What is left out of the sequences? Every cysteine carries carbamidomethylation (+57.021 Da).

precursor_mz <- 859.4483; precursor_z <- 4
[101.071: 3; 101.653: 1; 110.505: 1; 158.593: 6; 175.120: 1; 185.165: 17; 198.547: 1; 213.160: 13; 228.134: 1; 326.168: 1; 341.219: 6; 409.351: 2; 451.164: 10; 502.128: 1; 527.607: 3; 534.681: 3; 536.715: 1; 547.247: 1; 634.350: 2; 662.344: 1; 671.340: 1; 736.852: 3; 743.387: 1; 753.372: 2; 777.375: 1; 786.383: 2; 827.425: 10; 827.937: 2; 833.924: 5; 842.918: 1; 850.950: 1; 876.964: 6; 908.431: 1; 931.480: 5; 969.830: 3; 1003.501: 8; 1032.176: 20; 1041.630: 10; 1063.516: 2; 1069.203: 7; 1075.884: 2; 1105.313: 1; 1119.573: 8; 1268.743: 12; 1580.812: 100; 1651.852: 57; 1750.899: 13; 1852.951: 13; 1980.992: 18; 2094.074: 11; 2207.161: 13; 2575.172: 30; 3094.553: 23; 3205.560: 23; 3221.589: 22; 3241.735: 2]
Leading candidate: LVQSTDGYAGHVIIETVAPNSPAAIADLQRGDR (good)
Calculated mass: 3433.7590 Da; Share of listed intensity explained: 64%; From protein: PDZ domain-containing protein 8 (PDZD8, Q8NEN9); Position in protein: 383-415; Observed mass: 3433.764 Da
Fragment ions: immonium Q (101.07); y1 (175.12); a2 (185.17); b2 (213.16); VQ internal (228.13); b3 (341.22); y15^3 (527.61); b13-H2O^2 (662.34); b13^2 (671.34); b16-H2O^2 (833.92); b16^2 (842.92); y30^3 (1032.18); y15 (1580.81); y16 (1651.85); y17 (1750.90); y19 (1980.99); y20 (2094.07); y21 (2207.16); y30 (3094.55); y31-NH3 (3205.56)

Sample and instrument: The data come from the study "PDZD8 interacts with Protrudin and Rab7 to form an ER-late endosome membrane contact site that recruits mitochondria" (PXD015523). Origin (species): Homo sapiens. The sample: strain: HCT116; material: cells; treatment: DSP crosslinking; extract: immunoprecipitation, on-bead tryptic digest. Digested with trypsin. Spectra from Q Exactive Plus. Multiply charged fragments may be listed at their singly charged m/z, since the data were charge-deconvoluted.